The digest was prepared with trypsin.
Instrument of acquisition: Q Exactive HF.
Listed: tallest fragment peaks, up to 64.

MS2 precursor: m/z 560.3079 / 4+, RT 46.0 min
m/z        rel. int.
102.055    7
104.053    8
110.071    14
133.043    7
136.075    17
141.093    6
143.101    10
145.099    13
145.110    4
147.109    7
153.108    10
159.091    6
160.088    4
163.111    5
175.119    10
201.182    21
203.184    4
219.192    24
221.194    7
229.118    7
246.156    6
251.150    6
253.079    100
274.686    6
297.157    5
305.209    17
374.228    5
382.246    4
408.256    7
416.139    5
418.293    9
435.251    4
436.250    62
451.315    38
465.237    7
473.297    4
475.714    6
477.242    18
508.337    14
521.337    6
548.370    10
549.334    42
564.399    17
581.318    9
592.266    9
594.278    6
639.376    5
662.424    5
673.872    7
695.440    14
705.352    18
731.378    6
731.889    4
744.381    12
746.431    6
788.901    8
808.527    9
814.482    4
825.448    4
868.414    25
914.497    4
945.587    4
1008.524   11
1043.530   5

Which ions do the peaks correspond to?
y(1) +K[iTRAQ8plex] 451.315 | y(2) +L 564.399 | y(3) +M 695.440 | y(4) +L 808.527 | y(5) +H 945.587 | y(5)++ 473.297 | y(10)++ 673.872 | y(11)++ +D 731.378 | y(12)++ +D 788.901 | b(1) +[iTRAQ8plex]-M 436.250 | b(2) +I 549.334 | b(3) +L 662.424 | a(1) 408.256 | a(2) 521.337 | Imm-M 104.053 | Imm-H 110.071 | intact tag 305.209

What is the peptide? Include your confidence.
[iTRAQ8plex]-MILDDGGDATHLMLK[iTRAQ8plex]
Confidence: confident, 99%
Other contenders: none